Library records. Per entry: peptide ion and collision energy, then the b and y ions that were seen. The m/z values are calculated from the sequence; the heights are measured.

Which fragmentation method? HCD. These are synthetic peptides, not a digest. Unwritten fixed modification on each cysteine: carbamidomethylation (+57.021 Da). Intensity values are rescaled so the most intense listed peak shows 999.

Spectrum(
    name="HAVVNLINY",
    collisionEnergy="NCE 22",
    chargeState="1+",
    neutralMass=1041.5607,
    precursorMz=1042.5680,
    msms={209.1033: (39, "b(2)"), 308.1717: (100, "b(3)"), 407.2401: (246, "b(4)"), 409.2082: (16, "y(3)"), 521.2831: (147, "b(5)"), 634.3671: (512, "b(6)"), 735.4036: (78, "y(6)"), 747.4512: (999, "b(7)"), 834.4720: (67, "y(7)"), 861.4941: (481, "b(8)"), 905.5091: (23, "y(8)")}
)

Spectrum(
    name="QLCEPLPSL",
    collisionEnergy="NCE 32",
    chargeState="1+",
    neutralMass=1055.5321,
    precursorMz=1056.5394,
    msms={219.1339: (36, "y(2)"), 242.1499: (108, "b(2)"), 316.1867: (999, "y(3)"), 402.1806: (171, "b(3)"), 429.2708: (43, "y(4)"), 526.3235: (215, "y(5)"), 531.2231: (178, "b(4)"), 628.2759: (96, "b(5)"), 655.3661: (20, "y(6)"), 741.3600: (144, "b(6)"), 815.3968: (14, "y(7)")}
)

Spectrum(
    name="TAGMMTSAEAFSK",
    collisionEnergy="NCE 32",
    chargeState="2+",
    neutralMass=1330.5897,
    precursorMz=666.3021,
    msms={147.1128: (85, "y(1)"), 173.0921: (483, "b(2)"), 230.1135: (999, "b(3)"), 234.1448: (213, "y(2)"), 361.1540: (161, "b(4)"), 381.2133: (210, "y(3)"), 452.2504: (243, "y(4)"), 486.2288: (19, "y(9)(2+)"), 492.1945: (45, "b(5)"), 581.2930: (140, "y(5)"), 593.2422: (15, "b(6)"), 652.3301: (146, "y(6)"), 739.3621: (370, "y(7)"), 840.4098: (657, "y(8)"), 880.3539: (9, "b(9)"), 971.4503: (563, "y(9)"), 1102.4907: (87, "y(10)"), 1159.5122: (453, "y(11)"), 1230.5493: (20, "y(12)")}
)

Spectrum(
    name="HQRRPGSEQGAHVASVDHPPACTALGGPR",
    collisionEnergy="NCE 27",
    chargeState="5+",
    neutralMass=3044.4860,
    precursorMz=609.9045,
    msms={175.1190: (29, "y(1)"), 250.1530: (17, "y(5)(2+)"), 289.6671: (30, "b(4)(2+)"), 329.1932: (22, "y(3)"), 386.2146: (136, "y(4)"), 447.8888: (470, "b(12)(3+)"), 480.9116: (245, "b(13)(3+)"), 499.2987: (86, "y(5)"), 500.2556: (34, "y(10)(2+)"), 504.5907: (141, "b(14)(3+)"), 533.6013: (29, "b(15)(3+)"), 538.7709: (20, "b(9)(2+)"), 548.7820: (999, "y(11)(2+)"), 567.2816: (54, "b(10)(2+)"), 570.3358: (40, "y(6)"), 602.8001: (318, "b(11)(2+)"), 604.9664: (322, "b(17)(3+)"), 614.6407: (57, "y(18)(3+)"), 617.3115: (56, "y(12)(2+)"), 650.6528: (370, "b(18)(3+)"), 657.3269: (35, "y(20)(3+)"), 671.3296: (346, "b(12)(2+)"), 715.3546: (24, "b(20)(3+)"), 739.0336: (25, "b(21)(3+)"), 767.8752: (185, "y(15)(2+)"), 792.3772: (38, "b(22)(3+)"), 803.3937: (421, "y(16)(2+)"), 823.3961: (30, "y(25)(3+)"), 826.0598: (31, "b(23)(3+)"), 831.4141: (48, "y(8)"), 849.7388: (61, "b(24)(3+)"), 852.9279: (105, "y(17)(2+)"), 906.9460: (191, "b(17)(2+)"), 999.5040: (67, "y(10)"), 1096.5568: (54, "y(11)")}
)

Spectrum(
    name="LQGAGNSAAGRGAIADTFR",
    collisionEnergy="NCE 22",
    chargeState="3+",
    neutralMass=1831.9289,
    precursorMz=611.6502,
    msms={175.1190: (6, "y(1)"), 242.1499: (290, "b(2)"), 299.1714: (32, "b(3)"), 370.2085: (31, "b(4)"), 423.2350: (17, "y(3)"), 427.2299: (7, "b(5)"), 532.2858: (11, "y(10)(2+)"), 538.2620: (5, "y(4)"), 541.2729: (7, "b(6)"), 556.2838: (8, "b(13)(2+)"), 567.8044: (15, "y(11)(2+)"), 603.3229: (48, "y(12)(2+)"), 609.2991: (7, "y(5)"), 628.3049: (7, "b(7)"), 646.8389: (27, "y(13)(2+)"), 699.3420: (15, "b(8)"), 703.8604: (26, "y(14)(2+)"), 705.8578: (6, "b(16)(2+)"), 722.3832: (8, "y(6)"), 732.3711: (117, "y(15)(2+)"), 767.8896: (59, "y(16)(2+)"), 796.4004: (999, "y(17)(2+)"), 860.4297: (27, "y(18)(2+)")}
)

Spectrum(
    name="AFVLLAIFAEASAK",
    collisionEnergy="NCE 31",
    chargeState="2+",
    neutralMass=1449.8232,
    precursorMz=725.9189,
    msms={147.1128: (284, "y(1)"), 219.1128: (810, "b(2)"), 305.1819: (84, "y(3)"), 318.1812: (878, "b(3)"), 376.2191: (168, "y(4)"), 431.2653: (338, "b(4)"), 505.2617: (158, "y(5)"), 544.3494: (139, "b(5)"), 576.2988: (270, "y(6)"), 615.3865: (169, "b(6)"), 723.3672: (567, "y(7)"), 836.4512: (672, "y(8)"), 907.4883: (999, "y(9)"), 1020.5724: (647, "y(10)"), 1133.6565: (544, "y(11)"), 1232.7249: (139, "y(12)")}
)

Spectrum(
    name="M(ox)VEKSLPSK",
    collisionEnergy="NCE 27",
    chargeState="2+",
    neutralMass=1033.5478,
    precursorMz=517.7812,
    msms={147.1128: (327, "y(1)"), 234.1448: (231, "y(2)"), 247.1111: (475, "b(2)"), 331.1976: (999, "y(3)"), 376.1537: (260, "b(3)"), 394.7292: (45, "y(7)(2+)"), 401.2124: (40, "b(7)(2+)"), 444.2635: (131, "y(8)(2+)"), 504.2487: (40, "b(4)"), 531.3137: (277, "y(5)"), 591.2807: (93, "b(5)"), 659.4086: (395, "y(6)"), 704.3647: (544, "b(6)"), 788.4512: (977, "y(7)"), 801.4175: (80, "b(7)"), 887.5197: (148, "y(8)"), 888.4495: (221, "b(8)")}
)

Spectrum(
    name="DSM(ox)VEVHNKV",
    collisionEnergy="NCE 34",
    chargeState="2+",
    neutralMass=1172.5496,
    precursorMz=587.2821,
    msms={118.0863: (208, "y(1)"), 203.0663: (310, "b(2)"), 246.1812: (348, "y(2)"), 350.1017: (999, "b(3)"), 360.2242: (527, "y(3)"), 412.7349: (80, "y(7)(2+)"), 449.1701: (169, "b(4)"), 486.2526: (255, "y(8)(2+)"), 497.2831: (637, "y(4)"), 529.7686: (175, "y(9)(2+)"), 578.2126: (111, "b(5)"), 596.3515: (398, "y(5)"), 677.2811: (35, "b(6)"), 725.3940: (529, "y(6)"), 814.3400: (46, "b(7)"), 824.4625: (476, "y(7)"), 971.4979: (55, "y(8)")}
)